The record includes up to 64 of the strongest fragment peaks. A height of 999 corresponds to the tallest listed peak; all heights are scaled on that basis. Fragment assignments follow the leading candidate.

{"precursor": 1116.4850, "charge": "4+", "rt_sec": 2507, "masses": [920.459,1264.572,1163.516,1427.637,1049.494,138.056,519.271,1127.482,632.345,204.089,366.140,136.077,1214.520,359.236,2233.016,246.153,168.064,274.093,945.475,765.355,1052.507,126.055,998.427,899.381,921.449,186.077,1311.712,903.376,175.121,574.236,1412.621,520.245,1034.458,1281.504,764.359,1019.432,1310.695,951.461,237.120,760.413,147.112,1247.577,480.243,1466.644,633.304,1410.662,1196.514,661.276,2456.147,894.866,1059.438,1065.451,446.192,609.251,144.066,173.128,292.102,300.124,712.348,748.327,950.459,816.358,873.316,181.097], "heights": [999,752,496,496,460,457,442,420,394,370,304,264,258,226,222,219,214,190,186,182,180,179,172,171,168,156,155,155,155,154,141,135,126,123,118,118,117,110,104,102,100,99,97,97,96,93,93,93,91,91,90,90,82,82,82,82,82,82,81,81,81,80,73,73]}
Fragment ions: 136.077 = imm. Y, 175.121 = y1, 246.153 = y2, 359.236 = y3, 519.271 = y4, 632.345 = y5, 760.413 = y6, 920.459 = y7, 998.427 = b8, 1049.494 = y8, 1127.482 = b9, 1163.516 = y9, 1214.520 = b10, 1264.572 = y10, 1412.621 = b12, 1427.637 = y11
Proposed sequence: MPIC(+57.02)EHMVESPTC(+57.02)SQMSNLVC(+57.02)GTDGLTYTNEC(+57.02)QLC(+57.02)LAR
Confidence in the match: highly likely, 90%
Runners-up: n/a
Modified residues: carbamidomethylation on C4, carbamidomethylation on C13, carbamidomethylation on C21, carbamidomethylation on C32 and carbamidomethylation on C35
Molecular formula: C180H292N52O64S8
Precursor error: +3.4 ppm
Matched intensity: 48%
Bonds covered: 15 of 37
From protein: Serine protease inhibitor Kazal-type 4 (SPINK4, O60575)
Taxon: Homo sapiens
Neutral mass: 4461.911 Da

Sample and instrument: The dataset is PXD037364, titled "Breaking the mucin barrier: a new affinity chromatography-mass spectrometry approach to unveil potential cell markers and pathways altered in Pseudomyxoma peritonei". The study's record names Homo sapiens and Trypanosoma cruzi cruzi. Proteins were digested with trypsin. Instrument: TripleTOF 6600.